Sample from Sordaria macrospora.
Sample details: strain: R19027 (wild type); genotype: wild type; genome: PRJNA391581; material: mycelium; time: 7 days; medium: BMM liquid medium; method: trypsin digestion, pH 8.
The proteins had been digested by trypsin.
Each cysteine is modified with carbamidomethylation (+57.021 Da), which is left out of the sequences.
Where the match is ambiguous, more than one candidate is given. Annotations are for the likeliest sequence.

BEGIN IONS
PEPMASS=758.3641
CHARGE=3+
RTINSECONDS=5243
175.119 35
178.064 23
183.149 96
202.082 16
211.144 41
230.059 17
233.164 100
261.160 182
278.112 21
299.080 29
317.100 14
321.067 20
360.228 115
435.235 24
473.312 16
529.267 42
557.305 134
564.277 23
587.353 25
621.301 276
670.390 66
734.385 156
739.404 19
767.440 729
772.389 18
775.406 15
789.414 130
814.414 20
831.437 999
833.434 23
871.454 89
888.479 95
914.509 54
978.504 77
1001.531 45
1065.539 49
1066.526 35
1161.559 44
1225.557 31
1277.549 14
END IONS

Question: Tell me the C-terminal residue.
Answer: Arginine [R].

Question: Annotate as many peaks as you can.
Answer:
* 175.12 = y1 +R
* 435.24 = y3 +M[+15.9949]L
* 564.28 = y4 +E
* 621.30 = y5 +G
* 734.39 = y6 +L
* 831.44 = y7 +P
* 978.50 = y8 +F
* 1065.54 = y9 +S
* 1225.56 = y10 +C
* 261.16 = b2 +LF
* 360.23 = b3 +V
* 473.31 = b4 +L
* 587.35 = b5 +N
* 789.41 = b7 +SD
* 888.48 = b8 +V
* 557.31 = y5-CH4SO
* 670.39 = y6-CH4SO
* 767.44 = y7-CH4SO
* 814.41 = y7-NH3
* 914.51 = y8-CH4SO
* 772.39 = b7-NH3
* 871.45 = b8-NH3
* 1277.55 = b11-H2O
* 233.16 = a2
* 183.15 = internal-PL-CO
* 202.08 = internal-NS
* 211.14 = internal-PL
* 321.07 = internal-CC

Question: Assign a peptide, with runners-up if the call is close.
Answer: LFVLNSDVCCSFPLGEM[+15.9949]LR [confident]